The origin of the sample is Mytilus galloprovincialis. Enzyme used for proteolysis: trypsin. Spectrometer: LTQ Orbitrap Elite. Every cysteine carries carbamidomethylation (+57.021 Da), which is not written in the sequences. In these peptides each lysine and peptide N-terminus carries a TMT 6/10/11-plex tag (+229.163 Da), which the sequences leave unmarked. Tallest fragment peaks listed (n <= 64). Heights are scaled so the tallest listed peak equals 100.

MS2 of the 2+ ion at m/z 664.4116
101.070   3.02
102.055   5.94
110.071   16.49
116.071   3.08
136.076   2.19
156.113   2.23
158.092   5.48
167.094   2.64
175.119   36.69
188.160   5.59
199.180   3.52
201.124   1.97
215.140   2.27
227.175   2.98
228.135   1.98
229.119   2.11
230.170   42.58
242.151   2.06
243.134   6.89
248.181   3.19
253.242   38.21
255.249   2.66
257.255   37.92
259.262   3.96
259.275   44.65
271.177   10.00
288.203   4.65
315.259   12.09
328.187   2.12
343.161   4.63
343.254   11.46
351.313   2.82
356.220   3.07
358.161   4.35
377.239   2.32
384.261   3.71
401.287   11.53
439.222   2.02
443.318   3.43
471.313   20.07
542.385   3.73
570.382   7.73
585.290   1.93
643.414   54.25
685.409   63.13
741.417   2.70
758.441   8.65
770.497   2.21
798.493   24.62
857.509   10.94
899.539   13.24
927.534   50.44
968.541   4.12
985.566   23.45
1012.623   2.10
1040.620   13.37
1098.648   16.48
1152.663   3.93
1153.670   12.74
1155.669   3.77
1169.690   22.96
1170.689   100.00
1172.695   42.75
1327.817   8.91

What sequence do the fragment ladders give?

Taking the precursor at m/z 664.4116 with its charge of 2+, we get a neutral mass of 1326.809 Da.

The y ladder begins at 19.018 (water plus a proton) and is read from the C-terminus:
y1 175.119: +156.101 = R
y2 288.203: +113.084 = L/I
y3 401.287: +113.084 = L/I
y5 643.414: +242.127 = maybe E + L/I; order not shown
y6 758.441: +115.027 = D
y7 857.509: +99.068 = V
y8 985.566: +128.057 = Q
What remains between the final y ion and the whole peptide (MH+)? 342.25 = L/I with the terminal +229.16

Reading the b ions from the N-terminus, with a proton (1.007) as the start:
b1 343.254: +342.247 = L/I with the terminal +229.16
b2 471.313: +128.059 = Q
b3 570.382: +99.069 = V
b4 685.409: +115.027 = D
b5 798.493: +113.084 = L/I
b6 927.534: +129.041 = E
b7 1040.620: +113.086 = L/I
Step from the last b ion to MH+ less water: 269.19 = maybe L/I + R; order not shown

We match the spectrum to LQVDLELLR, calculated mass 1326.807 Da. Caveat: nothing in these steps tells L from I.

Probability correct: 0.99
Peak annotations: imm(Q) (101.070) | imm(E) (102.055) | y1-17 (158.092) | y1 (175.119) | internal LL-28 (199.180) | internal DL-28 (201.124) | internal LE-28 (215.140) | internal LL (227.175) | internal QV (228.135) | internal DL (229.119) | intact tag (230.170) | internal LE (243.134) | y2-17 (271.177) | y2 (288.203) | a1 (315.259) | internal VDL (328.187) | internal QVD (343.161) | b1 (343.254) | internal LEL (356.220) | internal DLE (358.161) | y3-17 (384.261) | y3 (401.287) | a2 (443.318) | b2 (471.313) | a3 (542.385) | b3 (570.382) | y5 (643.414) | b4 (685.409) | y6-17 (741.417) | y6 (758.441) | a5 (770.497) | b5 (798.493) | y7 (857.509) | a6 (899.539) | b6 (927.534) | y8-17 (968.541) | y8 (985.566) | a7 (1012.623) | b7 (1040.620) | p (1327.817)